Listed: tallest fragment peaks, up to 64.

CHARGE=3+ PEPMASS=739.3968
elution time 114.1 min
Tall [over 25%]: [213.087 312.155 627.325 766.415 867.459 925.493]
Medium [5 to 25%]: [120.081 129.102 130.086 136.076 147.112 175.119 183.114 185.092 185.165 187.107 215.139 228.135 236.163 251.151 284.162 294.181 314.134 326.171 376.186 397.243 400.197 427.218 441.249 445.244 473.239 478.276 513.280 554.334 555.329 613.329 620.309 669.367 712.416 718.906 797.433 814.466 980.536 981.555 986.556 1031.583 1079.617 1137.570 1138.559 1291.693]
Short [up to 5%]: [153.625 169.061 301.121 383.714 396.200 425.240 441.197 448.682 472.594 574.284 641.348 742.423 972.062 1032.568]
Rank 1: VYHLNIGQPDVLTPDIFFK - 99%
Formula: C106H158N24O28; Explained intensity: 77%; Cleavages seen: 14 of 18; Order taken from the database: V1-H3, I6-G7, P9-D10
Explained peaks: 120.08 = immonium F | 129.10 = y1-H2O | 130.09 = y1-NH3 | 136.08 = immonium Y | 147.11 = y1 | 185.09 = int. PD-CO | 213.09 = int. PD | 215.14 = int. LT | 228.14 = int. LN | 251.15 = int. HL | 294.18 = y2 | 312.16 = int. PDV | 314.13 = int. TPD | 326.17 = int. PDI | 376.19 = int. DIF | 383.71 = y6++ | 400.20 = b3 | 425.24 = int. PDVL | 427.22 = int. LTPD | 441.25 = y3 | 473.24 = int. PDIF | 478.28 = int. HLNI | 513.28 = b4 | 554.33 = y4 | 620.31 = int. PDIFF | 627.33 = b5 | 669.37 = y5 | 766.42 = y6 | 797.43 = b7 | 867.46 = y7 | 925.49 = b8 | 980.54 = y8 | 1079.62 = y9 | 1137.57 = b10 | 1291.69 = y11

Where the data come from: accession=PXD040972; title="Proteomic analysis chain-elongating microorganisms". Sample conditions: organism: Clostridium kluyveri-dominated enrichment culture; material: cell pellet; medium: mineral medium. Peptides were produced with trypsin as the protease. Instrument: Q Exactive (fragmentation by HCD).